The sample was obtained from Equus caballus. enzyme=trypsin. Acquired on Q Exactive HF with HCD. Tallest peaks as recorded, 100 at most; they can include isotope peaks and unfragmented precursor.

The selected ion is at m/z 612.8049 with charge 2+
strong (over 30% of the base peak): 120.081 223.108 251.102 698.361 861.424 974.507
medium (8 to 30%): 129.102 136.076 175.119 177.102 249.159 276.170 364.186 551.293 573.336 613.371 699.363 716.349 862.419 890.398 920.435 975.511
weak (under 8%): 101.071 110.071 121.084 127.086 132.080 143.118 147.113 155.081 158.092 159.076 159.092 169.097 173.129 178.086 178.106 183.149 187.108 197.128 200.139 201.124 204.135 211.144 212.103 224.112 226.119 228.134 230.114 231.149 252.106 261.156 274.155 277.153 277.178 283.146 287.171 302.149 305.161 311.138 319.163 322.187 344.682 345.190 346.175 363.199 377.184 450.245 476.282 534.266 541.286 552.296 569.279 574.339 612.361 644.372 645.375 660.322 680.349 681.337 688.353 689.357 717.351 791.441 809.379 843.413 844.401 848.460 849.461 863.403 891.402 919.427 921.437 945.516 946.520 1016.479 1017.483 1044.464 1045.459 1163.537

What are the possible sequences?
SYLYFTQFR
ID confidence: 0.99

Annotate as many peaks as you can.
101.071 is Imm-Q, 120.081 is Imm-F, 121.084 is Imm-F isotope, 136.076 is Imm-Y, 158.092 is y1-NH3, 175.119 is y1, 212.103 is int(TQ-H2O), 223.108 is a2, 224.112 is a2 isotope, 230.114 is int(TQ), 249.159 is int(YL-CO), 251.102 is b2, 252.106 is b2 isotope, 277.153 is int(YL), 283.146 is int(YF-CO), 305.161 is y2-NH3, 311.138 is int(YF), 322.187 is y2, 346.175 is b3-H2O, 364.186 is b3, 377.184 is int(FTQ), 450.245 is y3, 534.266 is y4-NH3, 551.293 is y4, 552.296 is y4 isotope, 680.349 is y5-H2O, 681.337 is y5-NH3, 698.361 is y5, 699.363 is y5 isotope, 843.413 is y6-H2O, 844.401 is y6-NH3, 861.424 is y6, 974.507 is y7, 975.511 is y7 isotope